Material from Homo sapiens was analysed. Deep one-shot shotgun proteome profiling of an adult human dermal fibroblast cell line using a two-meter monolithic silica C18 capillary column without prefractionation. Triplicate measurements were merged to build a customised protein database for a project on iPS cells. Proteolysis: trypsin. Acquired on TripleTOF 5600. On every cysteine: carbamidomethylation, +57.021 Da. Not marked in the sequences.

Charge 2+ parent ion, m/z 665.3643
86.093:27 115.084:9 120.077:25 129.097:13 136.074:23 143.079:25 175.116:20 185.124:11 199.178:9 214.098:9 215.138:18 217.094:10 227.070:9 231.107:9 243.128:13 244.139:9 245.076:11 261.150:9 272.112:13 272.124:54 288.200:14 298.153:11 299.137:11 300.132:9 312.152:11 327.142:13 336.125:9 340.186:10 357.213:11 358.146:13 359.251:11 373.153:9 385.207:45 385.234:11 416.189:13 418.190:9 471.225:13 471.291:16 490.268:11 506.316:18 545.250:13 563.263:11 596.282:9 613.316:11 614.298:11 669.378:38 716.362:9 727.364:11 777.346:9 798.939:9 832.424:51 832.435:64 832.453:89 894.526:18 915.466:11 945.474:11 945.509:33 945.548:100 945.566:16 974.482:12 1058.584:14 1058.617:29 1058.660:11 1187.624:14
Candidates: {"AAEILYYFALR": 0.99}
Mods: none
Formula: C65H96N14O16
Theoretical neutral mass: 1328.7129 Da
Precursor mass error: +0.9 ppm
Explained intensity: 33%
Cleavages seen: 8 of 10
Organism: Homo sapiens
Neutral mass: 1328.714 Da
Residues whose order the peaks leave open: F8-A9
Labelled peaks: 136.074 Imm-Y, 143.079 b2, 175.116 y1, 272.124 b3, 288.200 y2, 357.213 a4, 385.207 b4, 506.316 y4, 669.378 y5, 832.435 y6, 945.509 y7, 1058.617 y8, 1187.624 y9